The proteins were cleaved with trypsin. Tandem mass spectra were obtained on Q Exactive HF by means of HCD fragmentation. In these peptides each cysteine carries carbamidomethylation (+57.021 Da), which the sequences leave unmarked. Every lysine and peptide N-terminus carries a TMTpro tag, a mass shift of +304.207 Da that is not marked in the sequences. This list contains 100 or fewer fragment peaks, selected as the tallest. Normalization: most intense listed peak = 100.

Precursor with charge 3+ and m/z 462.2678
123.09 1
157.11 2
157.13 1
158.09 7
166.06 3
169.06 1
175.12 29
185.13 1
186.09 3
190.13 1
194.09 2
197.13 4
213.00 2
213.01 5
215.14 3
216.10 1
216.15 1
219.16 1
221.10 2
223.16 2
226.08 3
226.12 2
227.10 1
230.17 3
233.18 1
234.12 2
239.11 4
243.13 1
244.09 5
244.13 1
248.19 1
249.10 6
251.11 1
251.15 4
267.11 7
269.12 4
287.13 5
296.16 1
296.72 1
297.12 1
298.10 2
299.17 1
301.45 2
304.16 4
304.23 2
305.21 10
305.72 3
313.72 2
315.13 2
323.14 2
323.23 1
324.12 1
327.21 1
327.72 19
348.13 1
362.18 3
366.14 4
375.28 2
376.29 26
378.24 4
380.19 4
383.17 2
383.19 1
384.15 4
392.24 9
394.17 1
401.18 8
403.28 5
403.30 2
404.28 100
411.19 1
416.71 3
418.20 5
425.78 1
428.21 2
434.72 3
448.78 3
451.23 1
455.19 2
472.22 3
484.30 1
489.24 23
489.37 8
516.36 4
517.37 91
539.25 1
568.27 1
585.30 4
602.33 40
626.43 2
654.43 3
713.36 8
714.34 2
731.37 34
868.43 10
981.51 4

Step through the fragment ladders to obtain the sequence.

From precursor m/z 462.2678 and charge 3+, the neutral mass comes to 1383.782 Da.

The y ions, taken from the C-terminus, build up from water plus a proton (19.018):
y1 175.12: +156.10 = R
y2 304.16: +129.04 = E
y3 418.20: +114.04 = N
y4 489.24: +71.04 = A
y5 602.33: +113.09 = L/I
y6 731.37: +129.04 = E
y7 868.43: +137.06 = H
y8 981.51: +113.08 = L/I
Spacing between the final y ion and MH+: 403.28 = V with the terminal +304.21

The b ladder begins at 1.007 (a proton) and is read from the N-terminus:
b1 404.28: +403.27 = V with the terminal +304.21
b2 517.37: +113.09 = L/I
b3 654.43: +137.06 = H

The matching sequence is VIHELANER, which has a calculated mass of 1383.780 Da. Telling L from I takes more than these masses.

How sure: firm
Assigned peaks:
y1-H2O: 157.11
internal LA-CO: 157.13
y1-NH3: 158.09
y1: 175.12
internal LA: 185.13
internal AN: 186.09
internal EL-CO: 215.14
internal NE-CO: 216.10
internal IH-CO: 223.16
internal NE-H2O: 226.08
internal HE-CO: 239.11
internal EL: 243.13
internal NE: 244.09
internal HE-H2O: 249.10
internal IH: 251.15
internal HE: 267.11
y2-NH3: 287.13
internal ANE-H2O: 297.12
internal LAN: 299.17
y2: 304.16
cleaved tag: 305.21
internal ANE: 315.13
b3²⁺: 327.72
internal IHE-H2O: 362.18
a1: 376.29
internal IHE: 380.19
b4²⁺: 392.24
y3-NH3: 401.18
b1: 404.28
y3: 418.20
internal ELAN: 428.21
y7²⁺: 434.72
b5²⁺: 448.78
internal HELA: 451.23
y4-NH3: 472.22
b6²⁺: 484.30
y4: 489.24
a2: 489.37
b2: 517.37
y5-NH3: 585.30
y5: 602.33
a3: 626.43
b3: 654.43
y6-H2O: 713.36
y6-NH3: 714.34
y6: 731.37
y7: 868.43
y8: 981.51